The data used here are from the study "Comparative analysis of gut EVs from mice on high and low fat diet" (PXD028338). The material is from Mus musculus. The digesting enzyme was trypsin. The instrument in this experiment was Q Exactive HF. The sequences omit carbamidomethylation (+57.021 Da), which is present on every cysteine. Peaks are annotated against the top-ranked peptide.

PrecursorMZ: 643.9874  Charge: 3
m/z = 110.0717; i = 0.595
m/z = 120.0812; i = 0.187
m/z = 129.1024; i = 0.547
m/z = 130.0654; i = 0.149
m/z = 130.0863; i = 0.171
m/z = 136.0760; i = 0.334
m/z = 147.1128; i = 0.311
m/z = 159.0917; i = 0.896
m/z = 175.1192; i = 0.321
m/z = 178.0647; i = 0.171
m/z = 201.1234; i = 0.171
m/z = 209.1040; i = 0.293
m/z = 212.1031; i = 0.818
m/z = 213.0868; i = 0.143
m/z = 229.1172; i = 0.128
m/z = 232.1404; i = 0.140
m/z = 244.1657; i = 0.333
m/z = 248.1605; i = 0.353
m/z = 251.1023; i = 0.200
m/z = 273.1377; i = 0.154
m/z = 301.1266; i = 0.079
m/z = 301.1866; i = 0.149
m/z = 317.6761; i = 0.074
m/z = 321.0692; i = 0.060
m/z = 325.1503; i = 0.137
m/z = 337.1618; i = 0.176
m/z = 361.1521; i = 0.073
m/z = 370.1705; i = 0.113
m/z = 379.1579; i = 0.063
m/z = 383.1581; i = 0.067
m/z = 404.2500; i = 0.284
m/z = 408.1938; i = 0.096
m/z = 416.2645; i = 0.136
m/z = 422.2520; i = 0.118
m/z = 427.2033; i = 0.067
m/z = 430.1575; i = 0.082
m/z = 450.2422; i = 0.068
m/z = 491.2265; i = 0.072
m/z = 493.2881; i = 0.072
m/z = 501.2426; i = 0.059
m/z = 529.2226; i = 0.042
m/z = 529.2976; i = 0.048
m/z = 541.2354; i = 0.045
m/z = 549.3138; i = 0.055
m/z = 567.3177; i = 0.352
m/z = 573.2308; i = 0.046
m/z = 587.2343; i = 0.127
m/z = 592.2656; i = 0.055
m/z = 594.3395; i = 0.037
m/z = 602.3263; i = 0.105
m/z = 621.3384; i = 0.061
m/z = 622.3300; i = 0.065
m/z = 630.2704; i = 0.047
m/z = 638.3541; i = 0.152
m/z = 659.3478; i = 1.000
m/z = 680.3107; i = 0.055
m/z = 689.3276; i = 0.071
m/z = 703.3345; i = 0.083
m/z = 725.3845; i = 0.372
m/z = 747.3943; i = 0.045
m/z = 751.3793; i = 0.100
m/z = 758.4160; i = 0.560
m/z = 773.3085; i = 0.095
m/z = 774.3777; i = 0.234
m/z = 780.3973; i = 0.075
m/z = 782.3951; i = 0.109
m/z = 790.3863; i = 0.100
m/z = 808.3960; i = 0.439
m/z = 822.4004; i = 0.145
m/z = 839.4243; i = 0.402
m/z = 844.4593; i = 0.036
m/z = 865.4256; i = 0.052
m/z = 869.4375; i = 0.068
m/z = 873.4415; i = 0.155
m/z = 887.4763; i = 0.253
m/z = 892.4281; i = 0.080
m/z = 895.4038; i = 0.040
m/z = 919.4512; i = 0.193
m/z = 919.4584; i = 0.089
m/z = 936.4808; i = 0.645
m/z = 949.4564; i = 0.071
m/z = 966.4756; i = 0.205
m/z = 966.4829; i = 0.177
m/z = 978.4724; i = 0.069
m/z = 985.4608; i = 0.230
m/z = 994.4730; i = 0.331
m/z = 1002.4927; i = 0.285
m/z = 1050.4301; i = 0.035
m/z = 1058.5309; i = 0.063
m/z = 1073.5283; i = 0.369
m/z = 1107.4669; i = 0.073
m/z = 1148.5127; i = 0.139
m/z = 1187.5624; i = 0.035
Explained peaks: 147.1128 y1 +K, 248.1605 y2 +T, 404.2500 y4 +GV, 567.3177 y5 +Y, 638.3541 y6 +A, 725.3845 y7 +S, 839.4243 y8 +N, 936.4808 y9 +P, 422.2520 b4, 493.2881 b5 +A, 622.3300 b6 +E, 751.3793 b7 +E, 808.3960 b8 +G, 994.4730 b9 +W, 892.4281 b17++, 129.1024 y1-H2O, 130.0863 y1-NH3, 822.4004 y8-NH3, 919.4512 y9-NH3, 790.3863 b8-H2O, 1073.5283 b10-H2O, 1187.5624 b11-H2O, 594.3395 a6, 780.3973 a8, 966.4829 a9, 201.1234 internal VT, 209.1040 internal HA, 212.1031 internal PN, 370.1705 internal PNSA, 110.0717 Imm-H, 136.0760 Imm-Y, 159.0917 Imm-W
Leading candidate: KGVHAEEGWPNSAYGVTK (99%)
PTMs: none; Elemental formula: C86H128N24O27; Calculated monoisotopic mass: 1928.9381 Da; Precursor mass error: +1.2 ppm; Neutral mass: 1928.940 Da; Order not shown by the fragments: K1-H4, G15-V16